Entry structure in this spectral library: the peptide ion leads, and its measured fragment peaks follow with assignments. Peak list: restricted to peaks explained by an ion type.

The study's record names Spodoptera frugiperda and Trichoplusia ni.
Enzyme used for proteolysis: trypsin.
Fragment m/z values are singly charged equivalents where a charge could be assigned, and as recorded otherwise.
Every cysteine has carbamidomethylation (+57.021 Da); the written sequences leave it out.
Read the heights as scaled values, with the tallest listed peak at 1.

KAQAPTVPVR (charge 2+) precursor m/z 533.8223
- [175.121,0.08] [y1]
- [334.713,0.08] [y6^2]
- [399.235,0.08] [b4]
- [425.251,0.10] [y8-H2O^2]
- [668.410,1.00] [y6]
- [739.447,0.39] [y7]
- [867.504,0.32] [y8]
- [938.551,0.57] [y9]
Certainty: near certain

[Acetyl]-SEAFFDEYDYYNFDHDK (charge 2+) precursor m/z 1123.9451
- [120.081,0.10] [F immonium]
- [129.102,0.01] [y1-H2O]
- [130.050,0.08] [b1]
- [201.088,0.02] [internal EA]
- [241.082,0.42] [b2-H2O]
- [253.093,0.03] [internal DH]
- [259.093,0.33] [b2]
- [262.140,0.02] [y2]
- [263.102,0.03] [internal FD]
- [302.135,0.03] [a3]
- [312.120,0.02] [b3-H2O]
- [330.129,1.00] [b3]
- [392.147,0.03] [internal FDE]
- [399.197,0.22] [y3]
- [410.170,0.07] [internal FFD]
- [477.200,0.20] [b4]
- [496.213,0.02] [y4-H2O]
- [514.222,0.11] [y4]
- [523.166,0.02] [internal DEYD]
- [624.270,0.02] [b5]
- [661.291,0.10] [y5]
- [775.337,0.20] [y6]
- [938.410,0.11] [y7]
- [1101.465,0.32] [y8]
- [1198.457,0.07] [y9-H2O]
- [1216.486,0.23] [y9]
- [1362.508,0.05] [y10-NH3]
- [1379.560,0.22] [y10]
- [1490.583,0.03] [y11-H2O]
- [1508.626,0.11] [y11]
- [1606.597,0.03] [y12-NH3]
- [1623.631,0.43] [y12]
- [1753.698,0.03] [y13-NH3]
- [1770.712,0.11] [y13]
- [1771.702,0.15] [y13+i]
Certainty: near certain

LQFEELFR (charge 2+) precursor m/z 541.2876
- [120.081,0.01] [F immonium]
- [175.119,0.04] [y1]
- [214.155,0.01] [a2]
- [225.124,0.06] [b2-NH3]
- [242.150,0.17] [b2]
- [277.120,0.01] [internal FE]
- [322.188,0.03] [y2]
- [406.160,0.02] [internal FEE]
- [435.272,0.06] [y3]
- [564.314,0.09] [y4]
- [693.359,0.18] [y5]
- [840.426,1.00] [y6]
- [950.474,0.11] [y7-H2O]
- [951.458,0.17] [y7-NH3]
- [968.477,0.06] [y7]
Certainty: near certain

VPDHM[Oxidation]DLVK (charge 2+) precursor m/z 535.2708
- [129.102,0.05] [y1-H2O]
- [130.086,0.06] [y1-NH3]
- [147.113,0.14] [y1]
- [169.134,0.04] [a2]
- [185.092,0.01] [internal PD-CO]
- [197.129,0.02] [b2]
- [213.087,0.04] [internal PD]
- [246.181,0.04] [y2]
- [312.155,0.02] [b3]
- [350.146,0.01] [internal PDH]
- [359.265,0.05] [y3]
- [400.130,0.01] [internal DHM[Oxidation]]
- [421.220,0.01] [a4]
- [449.216,0.01] [b4]
- [474.293,0.02] [y4]
- [497.181,0.01] [internal PDHM[Oxidation]]
- [513.212,0.01] [internal HM[Oxidation]DL]
- [557.333,0.02] [y5-CH4SO]
- [612.210,0.01] [internal PDHM[Oxidation]D]
- [621.330,0.04] [y5]
- [647.280,0.02] [b6-CH4SO]
- [694.390,0.07] [y6-CH4SO]
- [711.277,0.07] [b6]
- [725.297,0.10] [internal PDHM[Oxidation]DL]
- [758.387,0.18] [y6]
- [760.363,0.07] [b7-CH4SO]
- [796.368,0.08] [a7]
- [806.349,0.01] [b7-H2O]
- [809.417,0.10] [y7-CH4SO]
- [824.361,0.17] [b7]
- [859.437,0.03] [b8-CH4SO]
- [873.414,0.21] [y7]
- [895.432,0.01] [a8]
- [906.468,0.38] [y8-CH4SO]
- [923.428,0.06] [b8]
- [952.455,0.11] [y8-H2O]
- [970.466,1.00] [y8]
- [1069.535,0.30] [p]
Certainty: near certain